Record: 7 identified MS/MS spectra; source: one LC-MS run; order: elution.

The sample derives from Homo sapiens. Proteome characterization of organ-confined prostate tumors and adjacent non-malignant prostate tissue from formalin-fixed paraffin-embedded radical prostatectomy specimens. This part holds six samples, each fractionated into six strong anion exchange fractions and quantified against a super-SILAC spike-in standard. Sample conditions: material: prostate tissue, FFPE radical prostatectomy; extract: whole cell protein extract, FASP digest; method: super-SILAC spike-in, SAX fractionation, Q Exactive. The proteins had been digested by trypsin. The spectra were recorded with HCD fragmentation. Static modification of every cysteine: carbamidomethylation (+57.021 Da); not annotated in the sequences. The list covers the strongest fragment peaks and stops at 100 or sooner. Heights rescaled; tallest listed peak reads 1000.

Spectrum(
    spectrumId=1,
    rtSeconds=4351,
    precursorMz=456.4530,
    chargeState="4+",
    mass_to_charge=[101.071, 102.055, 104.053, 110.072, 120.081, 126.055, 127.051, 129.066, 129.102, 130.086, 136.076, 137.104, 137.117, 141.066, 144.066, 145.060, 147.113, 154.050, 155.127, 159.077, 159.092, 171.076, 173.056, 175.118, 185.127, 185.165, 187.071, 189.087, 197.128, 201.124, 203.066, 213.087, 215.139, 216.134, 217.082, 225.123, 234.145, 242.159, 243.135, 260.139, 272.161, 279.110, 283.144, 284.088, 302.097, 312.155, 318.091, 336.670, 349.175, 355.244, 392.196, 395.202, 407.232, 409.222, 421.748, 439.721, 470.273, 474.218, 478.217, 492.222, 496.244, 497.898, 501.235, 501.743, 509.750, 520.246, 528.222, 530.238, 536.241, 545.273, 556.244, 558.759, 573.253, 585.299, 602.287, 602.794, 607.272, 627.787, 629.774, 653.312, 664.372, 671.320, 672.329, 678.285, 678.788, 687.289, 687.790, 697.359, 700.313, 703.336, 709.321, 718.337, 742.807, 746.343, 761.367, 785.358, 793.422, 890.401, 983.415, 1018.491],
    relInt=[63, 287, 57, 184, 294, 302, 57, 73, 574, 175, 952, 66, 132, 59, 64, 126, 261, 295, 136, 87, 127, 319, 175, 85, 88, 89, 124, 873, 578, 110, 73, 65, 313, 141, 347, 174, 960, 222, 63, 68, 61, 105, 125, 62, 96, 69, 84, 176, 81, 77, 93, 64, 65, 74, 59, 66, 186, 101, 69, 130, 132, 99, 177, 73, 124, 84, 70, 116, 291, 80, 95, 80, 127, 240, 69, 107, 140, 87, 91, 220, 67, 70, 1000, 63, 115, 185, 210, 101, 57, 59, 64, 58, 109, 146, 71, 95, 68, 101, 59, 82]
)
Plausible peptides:
  SEN(+0.98)GETWKEHQFDSK, 99%
Mods: deamidation on N3
Calculated monoisotopic mass: 1821.7806 Da
Intensity explained: 40%
Stretches of unproven order: S1-E2, G4-E5, H10-Q11
Peak labels: 101.071 is imm Q, 102.055 is imm E, 110.072 is imm H, 120.081 is imm F, 129.102 is y1-H2O, 130.086 is y1-NH3, 147.113 is y1, 159.092 is imm W, 189.087 is a2, 216.134 is y2-H2O, 217.082 is b2, 234.145 is y2, 284.088 is internal EN(+0.98)G-H2O, 302.097 is internal EN(+0.98)G, 349.175 is y3, 395.202 is internal KEH, 492.222 is b12 3+, 496.244 is y4, 497.898 is y12 3+, 501.235 is y8-NH3 2+, 509.750 is y8 2+, 528.222 is internal HQFD, 536.241 is y13 3+, 545.273 is internal ETWK, 602.794 is y9 2+, 607.272 is y5-NH3, 653.312 is y10 2+, 709.321 is y11-NH3 2+, 746.343 is y12 2+, 761.367 is y6, 890.401 is y7, 1018.491 is y8

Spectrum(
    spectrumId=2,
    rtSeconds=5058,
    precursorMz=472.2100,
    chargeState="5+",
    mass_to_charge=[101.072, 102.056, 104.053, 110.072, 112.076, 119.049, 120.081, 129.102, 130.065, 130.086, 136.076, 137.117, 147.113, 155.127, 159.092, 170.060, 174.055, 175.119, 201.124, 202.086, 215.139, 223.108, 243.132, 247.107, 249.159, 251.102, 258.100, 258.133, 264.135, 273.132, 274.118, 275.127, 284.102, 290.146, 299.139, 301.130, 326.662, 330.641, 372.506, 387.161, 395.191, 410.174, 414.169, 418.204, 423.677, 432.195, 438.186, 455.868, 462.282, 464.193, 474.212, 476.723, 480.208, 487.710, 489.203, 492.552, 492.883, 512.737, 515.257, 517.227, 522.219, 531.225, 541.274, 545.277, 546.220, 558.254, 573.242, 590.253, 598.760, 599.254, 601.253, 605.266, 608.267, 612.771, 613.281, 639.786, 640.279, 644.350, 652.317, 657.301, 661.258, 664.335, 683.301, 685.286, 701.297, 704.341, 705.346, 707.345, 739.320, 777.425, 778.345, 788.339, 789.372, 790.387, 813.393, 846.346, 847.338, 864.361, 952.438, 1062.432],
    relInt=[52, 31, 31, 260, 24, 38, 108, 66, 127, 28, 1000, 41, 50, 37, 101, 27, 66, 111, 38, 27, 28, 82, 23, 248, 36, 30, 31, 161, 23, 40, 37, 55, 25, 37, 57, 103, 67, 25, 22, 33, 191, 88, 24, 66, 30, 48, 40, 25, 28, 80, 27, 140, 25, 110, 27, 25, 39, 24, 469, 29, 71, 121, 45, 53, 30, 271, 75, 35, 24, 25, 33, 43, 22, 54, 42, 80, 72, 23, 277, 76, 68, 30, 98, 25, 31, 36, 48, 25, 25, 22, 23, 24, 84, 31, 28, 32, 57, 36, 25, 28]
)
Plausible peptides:
  QYN(+0.98)RDWQSYYYHHPQDR, 95%
Mods: deamidation on N3
Calculated monoisotopic mass: 2356.0046 Da
Intensity explained: 65%
Stretches of unproven order: Q1-W6
Peak labels: 101.072 is a1, 110.072 is imm H, 136.076 is imm Y, 159.092 is imm W, 175.119 is y1, 223.108 is internal SY-CO, 251.102 is internal SY, 258.133 is y4 2+, 264.135 is a2, 274.118 is b2-H2O, 275.127 is internal HH, 290.146 is y2, 301.130 is internal YH, 326.662 is y5 2+, 330.641 is b5-H2O 2+, 372.506 is y8 3+, 387.161 is internal N(+0.98)RD, 395.191 is y6 2+, 414.169 is internal SYY, 418.204 is y3, 423.677 is b6-H2O 2+, 438.186 is internal YHH, 455.868 is y10 3+, 464.193 is internal YYH, 476.723 is y7 2+, 487.710 is b7-H2O 2+, 515.257 is y4, 531.225 is b8-H2O 2+, 558.254 is y8 2+, 573.242 is internal N(+0.98)RDW, 601.253 is internal YYHH, 639.786 is y9 2+, 652.317 is y5, 661.258 is b5-NH3, 683.301 is y10 2+, 789.372 is y6, 846.346 is b6-H2O, 847.338 is b6-NH3, 864.361 is b6, 952.438 is y7, 1062.432 is b8-NH3

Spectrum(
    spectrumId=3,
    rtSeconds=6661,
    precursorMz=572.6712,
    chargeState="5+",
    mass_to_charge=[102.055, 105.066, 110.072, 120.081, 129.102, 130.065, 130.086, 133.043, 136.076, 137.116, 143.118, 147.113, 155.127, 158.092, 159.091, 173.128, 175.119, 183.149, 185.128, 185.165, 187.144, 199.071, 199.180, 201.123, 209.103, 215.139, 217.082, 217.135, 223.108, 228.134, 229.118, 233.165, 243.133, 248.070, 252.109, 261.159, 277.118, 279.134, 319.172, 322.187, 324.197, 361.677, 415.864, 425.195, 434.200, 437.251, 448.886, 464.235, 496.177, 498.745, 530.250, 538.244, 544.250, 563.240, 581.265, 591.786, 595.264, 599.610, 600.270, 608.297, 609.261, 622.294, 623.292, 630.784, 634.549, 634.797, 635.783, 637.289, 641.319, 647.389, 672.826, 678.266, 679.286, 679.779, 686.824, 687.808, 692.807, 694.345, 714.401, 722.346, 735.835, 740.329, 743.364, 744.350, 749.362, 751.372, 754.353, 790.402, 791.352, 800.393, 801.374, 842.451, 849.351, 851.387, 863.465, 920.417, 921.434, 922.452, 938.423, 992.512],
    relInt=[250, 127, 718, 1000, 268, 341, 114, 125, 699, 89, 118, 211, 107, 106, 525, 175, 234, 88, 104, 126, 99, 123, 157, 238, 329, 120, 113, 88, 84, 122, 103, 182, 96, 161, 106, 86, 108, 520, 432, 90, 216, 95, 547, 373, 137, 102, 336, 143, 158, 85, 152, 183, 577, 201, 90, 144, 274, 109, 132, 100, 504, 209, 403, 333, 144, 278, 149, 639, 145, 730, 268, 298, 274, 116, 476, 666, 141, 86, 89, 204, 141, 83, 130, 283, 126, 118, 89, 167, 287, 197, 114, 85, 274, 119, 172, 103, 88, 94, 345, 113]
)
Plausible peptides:
  HALMSLHHCWVLNAGGHFIDEN(+0.98)GSR, 99%
Mods: deamidation on N22
Calculated monoisotopic mass: 2858.3129 Da
Intensity explained: 50%
Stretches of unproven order: H1-A2, M4-H7, G23-S24
Peak labels: 102.055 is imm E, 110.072 is imm H, 120.081 is imm F, 133.043 is imm C(cam), 158.092 is y1-NH3, 159.091 is imm W, 173.128 is internal SL-CO, 175.119 is y1, 185.128 is internal AL, 201.123 is internal SL, 209.103 is b2, 228.134 is internal LN, 229.118 is internal ID, 233.165 is internal FI-CO, 252.109 is internal GGH, 261.159 is internal FI, 319.172 is y3, 322.187 is b3, 425.195 is b10 3+, 434.200 is y4, 464.235 is b8 2+, 538.244 is y9 2+, 544.250 is b9 2+, 563.240 is y5, 595.264 is y11 2+, 630.784 is y12 2+, 637.289 is b10 2+, 678.266 is y6, 679.286 is y13-NH3 2+, 686.824 is b11 2+, 687.808 is y13 2+, 735.835 is y14-NH3 2+, 743.364 is b12 2+, 744.350 is y14 2+, 790.402 is b7, 791.352 is y7, 800.393 is b13 2+, 920.417 is y8-H2O, 938.423 is y8

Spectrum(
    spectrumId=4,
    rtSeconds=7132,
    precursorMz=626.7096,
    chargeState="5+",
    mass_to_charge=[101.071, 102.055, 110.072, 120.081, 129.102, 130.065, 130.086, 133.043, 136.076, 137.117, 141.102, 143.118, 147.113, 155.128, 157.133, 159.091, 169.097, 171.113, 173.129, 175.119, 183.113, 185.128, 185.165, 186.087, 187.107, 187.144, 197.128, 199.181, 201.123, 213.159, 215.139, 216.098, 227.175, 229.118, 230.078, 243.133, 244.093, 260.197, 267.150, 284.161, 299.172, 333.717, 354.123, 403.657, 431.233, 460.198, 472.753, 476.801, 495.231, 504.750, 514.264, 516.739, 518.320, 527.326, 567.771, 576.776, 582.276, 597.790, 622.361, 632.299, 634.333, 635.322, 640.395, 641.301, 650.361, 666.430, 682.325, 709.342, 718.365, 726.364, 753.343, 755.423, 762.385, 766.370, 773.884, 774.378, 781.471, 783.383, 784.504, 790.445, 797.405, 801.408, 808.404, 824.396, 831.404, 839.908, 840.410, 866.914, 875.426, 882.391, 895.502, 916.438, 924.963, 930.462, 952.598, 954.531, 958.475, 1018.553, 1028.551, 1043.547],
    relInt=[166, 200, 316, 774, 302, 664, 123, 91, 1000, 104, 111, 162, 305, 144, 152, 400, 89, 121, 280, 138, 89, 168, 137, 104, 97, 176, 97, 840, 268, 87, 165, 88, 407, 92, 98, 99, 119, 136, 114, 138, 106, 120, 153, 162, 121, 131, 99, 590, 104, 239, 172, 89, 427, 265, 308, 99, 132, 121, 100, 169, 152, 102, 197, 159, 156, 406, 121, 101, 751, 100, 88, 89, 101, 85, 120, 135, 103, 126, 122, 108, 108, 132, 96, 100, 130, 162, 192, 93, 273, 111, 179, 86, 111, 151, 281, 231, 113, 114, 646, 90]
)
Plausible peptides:
  DKNHPAVVM(+15.99)WSVANEPASHLESAGYYLK, 99%
Mods: oxidation on M9
Calculated monoisotopic mass: 3128.5026 Da
Intensity explained: 33%
Stretches of unproven order: D1-H4, P5-V7, P16-H19, S22-Y26
Peak labels: 102.055 is imm E, 110.072 is imm H, 129.102 is y1-H2O, 130.086 is y1-NH3, 136.076 is imm Y, 147.113 is y1, 159.091 is imm W, 216.098 is internal SAG, 260.197 is y2, 431.233 is b8 2+, 495.231 is b4, 504.750 is b9 2+, 597.790 is b10 2+, 632.299 is b11-H2O 2+, 641.301 is b11 2+, 682.325 is b12-NH3 2+, 718.365 is y13 2+, 726.364 is b13 2+, 762.385 is b7, 773.884 is y14-H2O 2+, 774.378 is b14-H2O 2+, 783.383 is b14 2+, 801.408 is y7, 839.908 is y15 2+, 840.410 is y15 2+ M+1, 866.914 is y16-NH3 2+, 875.426 is y16 2+, 916.438 is y17-NH3 2+, 924.963 is y17 2+, 930.462 is y8, 1043.547 is y9

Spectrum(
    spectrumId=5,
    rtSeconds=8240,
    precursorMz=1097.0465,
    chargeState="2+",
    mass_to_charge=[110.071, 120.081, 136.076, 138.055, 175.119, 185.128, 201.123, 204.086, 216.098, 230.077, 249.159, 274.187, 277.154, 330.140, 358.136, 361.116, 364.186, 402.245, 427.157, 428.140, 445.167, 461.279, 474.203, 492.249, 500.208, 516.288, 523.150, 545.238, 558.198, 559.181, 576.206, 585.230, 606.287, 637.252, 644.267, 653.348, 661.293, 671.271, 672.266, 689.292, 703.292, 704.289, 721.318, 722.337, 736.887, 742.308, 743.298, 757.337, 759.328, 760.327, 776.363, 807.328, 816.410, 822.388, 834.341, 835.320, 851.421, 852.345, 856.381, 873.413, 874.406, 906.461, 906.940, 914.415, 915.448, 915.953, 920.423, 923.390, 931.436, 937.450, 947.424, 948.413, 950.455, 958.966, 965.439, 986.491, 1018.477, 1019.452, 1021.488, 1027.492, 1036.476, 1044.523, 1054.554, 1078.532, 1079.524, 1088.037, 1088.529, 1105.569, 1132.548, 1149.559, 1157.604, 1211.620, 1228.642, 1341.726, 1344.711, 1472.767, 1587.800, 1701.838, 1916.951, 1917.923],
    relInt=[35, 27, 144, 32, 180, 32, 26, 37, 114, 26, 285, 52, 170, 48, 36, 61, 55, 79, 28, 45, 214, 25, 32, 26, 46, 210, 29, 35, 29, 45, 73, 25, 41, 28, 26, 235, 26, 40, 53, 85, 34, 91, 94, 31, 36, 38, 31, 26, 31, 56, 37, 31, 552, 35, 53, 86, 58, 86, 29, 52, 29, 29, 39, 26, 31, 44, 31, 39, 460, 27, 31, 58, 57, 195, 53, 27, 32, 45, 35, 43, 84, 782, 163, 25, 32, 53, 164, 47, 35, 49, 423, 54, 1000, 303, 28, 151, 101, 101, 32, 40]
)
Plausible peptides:
  YISQNDMIAILDYHNQVR, 99%
Mods: none
Calculated monoisotopic mass: 2192.0684 Da
Intensity explained: 80%
Stretches of unproven order: Y1-I2
Peak labels: 110.071 is imm H, 136.076 is imm Y, 175.119 is y1, 185.128 is internal IA, 201.123 is internal IS, 216.098 is internal SQ, 230.077 is internal ND, 249.159 is a2, 274.187 is y2, 277.154 is b2, 330.140 is internal SQN, 358.136 is internal QND, 361.116 is internal NDM, 364.186 is b3, 402.245 is y3, 445.167 is internal SQND, 474.203 is internal NDMI, 492.249 is b4, 516.288 is y4, 606.287 is b5, 653.348 is y5, 704.289 is b6-NH3, 721.318 is b6, 736.887 is y12 2+, 816.410 is y6, 834.341 is b7-H2O, 835.320 is b7-NH3, 851.421 is y14 2+, 906.940 is y15-NH3 2+, 914.415 is y7-NH3, 915.448 is y15 2+, 915.953 is y15 2+ M+1, 931.436 is y7, 937.450 is a8, 947.424 is b8-H2O, 948.413 is b8-NH3, 950.455 is y16-NH3 2+, 958.966 is y16 2+, 965.439 is b8, 1019.452 is b9-NH3, 1027.492 is y8-NH3, 1036.476 is b9, 1044.523 is y8, 1088.037 is precursor-H2O 2+, 1088.529 is precursor-NH3 2+, 1149.559 is b10, 1157.604 is y9, 1211.620 is y10-NH3, 1228.642 is y10, 1341.726 is y11, 1472.767 is y12, 1587.800 is y13, 1701.838 is y14

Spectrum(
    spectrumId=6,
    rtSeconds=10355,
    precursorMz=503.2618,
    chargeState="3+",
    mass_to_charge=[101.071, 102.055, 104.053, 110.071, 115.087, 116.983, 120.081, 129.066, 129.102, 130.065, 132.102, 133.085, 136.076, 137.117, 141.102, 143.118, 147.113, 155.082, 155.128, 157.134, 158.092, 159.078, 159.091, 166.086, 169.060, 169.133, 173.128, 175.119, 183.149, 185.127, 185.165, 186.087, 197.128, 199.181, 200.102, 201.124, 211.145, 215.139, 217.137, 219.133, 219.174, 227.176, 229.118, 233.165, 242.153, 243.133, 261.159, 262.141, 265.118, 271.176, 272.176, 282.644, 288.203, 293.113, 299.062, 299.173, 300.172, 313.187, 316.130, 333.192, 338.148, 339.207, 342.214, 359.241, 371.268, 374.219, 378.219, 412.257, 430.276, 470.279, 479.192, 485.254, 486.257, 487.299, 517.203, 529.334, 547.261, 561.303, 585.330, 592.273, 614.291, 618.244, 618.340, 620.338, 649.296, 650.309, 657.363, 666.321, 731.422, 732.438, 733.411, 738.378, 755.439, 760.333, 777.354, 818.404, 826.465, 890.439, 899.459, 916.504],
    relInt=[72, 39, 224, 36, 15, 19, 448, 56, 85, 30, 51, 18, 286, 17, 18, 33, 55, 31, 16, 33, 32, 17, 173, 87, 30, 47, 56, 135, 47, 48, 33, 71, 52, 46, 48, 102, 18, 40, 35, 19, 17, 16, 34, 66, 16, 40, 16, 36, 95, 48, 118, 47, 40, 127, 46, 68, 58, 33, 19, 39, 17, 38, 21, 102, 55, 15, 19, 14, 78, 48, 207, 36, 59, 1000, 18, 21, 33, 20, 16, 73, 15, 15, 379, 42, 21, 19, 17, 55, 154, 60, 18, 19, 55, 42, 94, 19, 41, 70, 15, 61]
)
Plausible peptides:
  YEWIGQLMGAALR, 99%
Mods: none
Calculated monoisotopic mass: 1506.7653 Da
Intensity explained: 61%
Stretches of unproven order: Y1-E2
Peak labels: 101.071 is imm Q, 102.055 is imm E, 104.053 is imm M, 129.066 is internal GA, 136.076 is imm Y, 157.134 is internal AL-CO, 158.092 is y1-NH3, 159.091 is imm W, 175.119 is y1, 185.127 is internal AL, 186.087 is internal GQ, 200.102 is internal GAA, 265.118 is a2, 271.176 is y2-NH3, 272.176 is internal WI-CO, 288.203 is y2, 293.113 is b2, 299.173 is internal IGQ, 300.172 is internal WI, 313.187 is internal GAAL, 316.130 is internal EW, 342.214 is y3-NH3, 359.241 is y3, 412.257 is internal IGQL, 430.276 is y4, 479.192 is b3, 487.299 is y5, 592.273 is b4, 618.340 is y6, 649.296 is b5, 731.422 is y7, 760.333 is b6-NH3, 777.354 is b6, 890.439 is b7, 916.504 is y9

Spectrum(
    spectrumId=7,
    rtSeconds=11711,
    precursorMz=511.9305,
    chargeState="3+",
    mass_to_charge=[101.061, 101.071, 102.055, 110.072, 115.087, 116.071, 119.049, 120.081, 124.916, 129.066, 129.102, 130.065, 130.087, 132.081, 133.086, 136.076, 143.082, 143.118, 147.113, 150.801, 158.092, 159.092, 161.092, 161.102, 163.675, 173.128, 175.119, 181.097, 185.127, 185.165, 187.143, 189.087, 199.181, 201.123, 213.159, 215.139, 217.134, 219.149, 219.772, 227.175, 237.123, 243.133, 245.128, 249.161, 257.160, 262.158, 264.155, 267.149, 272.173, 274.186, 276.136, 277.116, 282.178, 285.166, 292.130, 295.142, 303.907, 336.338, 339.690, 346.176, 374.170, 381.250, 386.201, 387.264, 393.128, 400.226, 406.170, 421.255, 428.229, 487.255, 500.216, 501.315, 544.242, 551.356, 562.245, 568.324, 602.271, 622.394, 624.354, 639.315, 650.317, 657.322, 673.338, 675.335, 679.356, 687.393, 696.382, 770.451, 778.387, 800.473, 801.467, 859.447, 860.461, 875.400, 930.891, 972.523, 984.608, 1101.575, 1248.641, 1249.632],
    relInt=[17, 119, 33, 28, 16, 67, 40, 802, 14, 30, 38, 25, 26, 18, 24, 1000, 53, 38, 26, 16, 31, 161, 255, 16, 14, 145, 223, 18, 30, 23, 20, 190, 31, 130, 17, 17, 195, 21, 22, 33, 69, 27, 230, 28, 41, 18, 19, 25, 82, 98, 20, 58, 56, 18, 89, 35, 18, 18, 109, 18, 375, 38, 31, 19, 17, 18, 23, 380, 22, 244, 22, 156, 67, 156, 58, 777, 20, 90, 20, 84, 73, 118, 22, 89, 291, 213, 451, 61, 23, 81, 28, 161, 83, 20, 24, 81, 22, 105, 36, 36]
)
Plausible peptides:
  TSPFELYQFFVR, 99%
Mods: none
Calculated monoisotopic mass: 1532.7664 Da
Intensity explained: 70%
Stretches of unproven order: T1-S2
Peak labels: 101.071 is imm Q, 102.055 is imm E, 120.081 is imm F, 136.076 is imm Y, 158.092 is y1-NH3, 161.092 is a2, 175.119 is y1, 189.087 is b2, 215.139 is internal EL-CO, 217.134 is internal PF-CO, 243.133 is internal EL, 245.128 is internal PF, 257.160 is y2-NH3, 267.149 is internal FF-CO, 274.186 is y2, 276.136 is internal QF, 277.116 is internal FE, 292.130 is internal YQ, 295.142 is internal FF, 374.170 is internal PFE, 421.255 is y3, 487.255 is internal PFEL, 544.242 is b5-H2O, 562.245 is b5, 568.324 is y4, 650.317 is internal PFELY, 657.322 is b6-H2O, 675.335 is b6, 679.356 is y5-NH3, 696.382 is y5, 859.447 is y6, 972.523 is y7, 1101.575 is y8, 1248.641 is y9